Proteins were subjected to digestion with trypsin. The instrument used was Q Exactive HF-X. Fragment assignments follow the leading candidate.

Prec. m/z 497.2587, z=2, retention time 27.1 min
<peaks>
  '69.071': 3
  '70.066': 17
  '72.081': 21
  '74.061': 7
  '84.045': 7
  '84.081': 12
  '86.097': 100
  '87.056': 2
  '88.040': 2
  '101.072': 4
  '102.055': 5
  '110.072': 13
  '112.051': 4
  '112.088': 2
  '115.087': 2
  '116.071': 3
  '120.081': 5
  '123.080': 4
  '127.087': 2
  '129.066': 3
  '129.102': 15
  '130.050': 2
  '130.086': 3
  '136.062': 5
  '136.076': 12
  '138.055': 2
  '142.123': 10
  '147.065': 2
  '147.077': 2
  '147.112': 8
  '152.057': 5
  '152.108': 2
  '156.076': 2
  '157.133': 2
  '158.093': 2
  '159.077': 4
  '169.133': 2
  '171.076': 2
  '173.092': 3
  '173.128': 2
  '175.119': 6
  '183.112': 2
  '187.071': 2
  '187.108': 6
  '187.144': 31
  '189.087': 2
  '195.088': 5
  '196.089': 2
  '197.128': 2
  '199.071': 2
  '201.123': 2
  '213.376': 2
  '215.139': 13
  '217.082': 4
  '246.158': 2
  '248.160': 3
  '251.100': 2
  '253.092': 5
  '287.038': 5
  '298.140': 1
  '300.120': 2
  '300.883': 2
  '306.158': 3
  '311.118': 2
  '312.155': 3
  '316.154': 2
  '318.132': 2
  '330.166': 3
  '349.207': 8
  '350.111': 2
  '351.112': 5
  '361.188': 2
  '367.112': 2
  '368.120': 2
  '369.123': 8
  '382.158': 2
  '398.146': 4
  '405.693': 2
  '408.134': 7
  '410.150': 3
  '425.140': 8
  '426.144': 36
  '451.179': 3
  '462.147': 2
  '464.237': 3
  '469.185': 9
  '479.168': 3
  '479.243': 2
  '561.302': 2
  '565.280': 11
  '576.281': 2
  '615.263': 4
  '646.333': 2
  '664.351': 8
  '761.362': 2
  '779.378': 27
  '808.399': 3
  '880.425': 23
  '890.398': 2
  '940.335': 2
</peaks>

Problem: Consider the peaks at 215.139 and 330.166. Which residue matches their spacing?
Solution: Difference 115.027, in line with asparagine (N) with deamidation (residue mass 115.027).

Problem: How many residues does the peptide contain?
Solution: It contains 9 residues.

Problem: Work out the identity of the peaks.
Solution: Imm-L/I = 86.097, a2 = 187.144, y7 = 779.378, y8 = 880.425, Imm-V = 72.081, y1-H2O = 129.102, b2 = 215.139, Imm-K-NH3 = 84.081, y5 = 565.280, y3 = 349.207, y1 = 147.112, y6 = 664.351, Imm-T = 74.061, internal TN(+0.98) = 217.082, b3-H2O = 312.155, b3 = 330.166, y4 = 464.237, y2 = 248.160, y1-NH3 = 130.086, Imm-D = 88.040, internal VT = 201.123, internal TN(+0.98)-CO = 189.087, y7-H2O = 761.362, internal TDT-H2O = 300.120, b2-H2O = 197.128, internal TN(+0.98)-H2O = 199.071, internal VT-H2O = 183.112, internal TDT = 318.132, internal VT-CO = 173.128

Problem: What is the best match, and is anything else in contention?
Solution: ITN(+0.98)VTDTTK
Conf.: 99%
Other candidates: none

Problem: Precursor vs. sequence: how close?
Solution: We calculate m/z 497.2586, so the error is +0.2 ppm.

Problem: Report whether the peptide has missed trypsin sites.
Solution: There are none.